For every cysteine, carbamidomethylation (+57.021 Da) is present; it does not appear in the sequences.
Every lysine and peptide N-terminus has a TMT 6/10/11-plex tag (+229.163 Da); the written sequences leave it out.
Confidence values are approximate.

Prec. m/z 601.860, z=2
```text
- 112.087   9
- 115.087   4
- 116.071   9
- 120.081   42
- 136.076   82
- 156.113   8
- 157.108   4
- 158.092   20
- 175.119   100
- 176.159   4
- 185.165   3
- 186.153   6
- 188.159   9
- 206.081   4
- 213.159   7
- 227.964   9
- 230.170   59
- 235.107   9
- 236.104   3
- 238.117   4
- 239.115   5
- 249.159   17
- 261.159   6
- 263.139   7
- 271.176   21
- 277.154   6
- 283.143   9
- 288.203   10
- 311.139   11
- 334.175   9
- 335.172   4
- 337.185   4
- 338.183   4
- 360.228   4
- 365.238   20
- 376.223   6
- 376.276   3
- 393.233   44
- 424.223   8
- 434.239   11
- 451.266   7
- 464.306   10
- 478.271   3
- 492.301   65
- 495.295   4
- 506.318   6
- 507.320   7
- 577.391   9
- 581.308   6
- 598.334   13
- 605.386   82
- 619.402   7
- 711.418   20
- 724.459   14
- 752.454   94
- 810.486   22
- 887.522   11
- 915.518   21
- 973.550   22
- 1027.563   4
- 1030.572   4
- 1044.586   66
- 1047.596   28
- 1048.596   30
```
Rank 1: YVIFYIR
Match probability: 99%
Mods: only the fixed ones
Chemical formula: C58[13C]4H92N11[15N]O12
Explained intensity: 75%
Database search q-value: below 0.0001
Protein match: Cofilin/actin-depolymerizing factor homolog (tsr, P45594)
Protein positions: 26-32
Protein's organism: Drosophila melanogaster
Residues the ladder does not order: none
Ions assigned: 112.087 = immonium R-NH3, 120.081 = immonium F, 136.076 = immonium Y, 157.108 = y1-H2O, 158.092 = y1-NH3, 175.119 = y1, 185.165 = internal VI-CO, 213.159 = internal VI, 230.170 = whole tag, 249.159 = internal YI-CO, 261.159 = internal IF, 271.176 = y2-NH3, 277.154 = internal YI, 283.143 = internal FY-CO, 288.203 = y2, 311.139 = internal FY, 360.228 = internal VIF, 365.238 = a1, 393.233 = b1, 424.223 = internal IFY, 434.239 = y3-NH3, 451.266 = y3, 464.306 = a2, 492.301 = b2, 577.391 = a3, 581.308 = y4-NH3, 598.334 = y4, 605.386 = b3, 711.418 = y5, 724.459 = a4, 752.454 = b4, 810.486 = y6, 887.522 = a5, 915.518 = b5

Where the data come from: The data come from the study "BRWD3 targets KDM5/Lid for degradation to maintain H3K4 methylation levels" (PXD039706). This sample is of Drosophila melanogaster origin. Conditions of this sample: material: embryos; time: 18-24 h after egg laying; extract: anti-HA immunoprecipitation; mixed conditions: BRWD3-HA IP and Oregon-R control IP, 3 replicates each. Proteins were subjected to digestion with trypsin. Acquisition details: instrument Orbitrap Fusion, fragmentation HCD.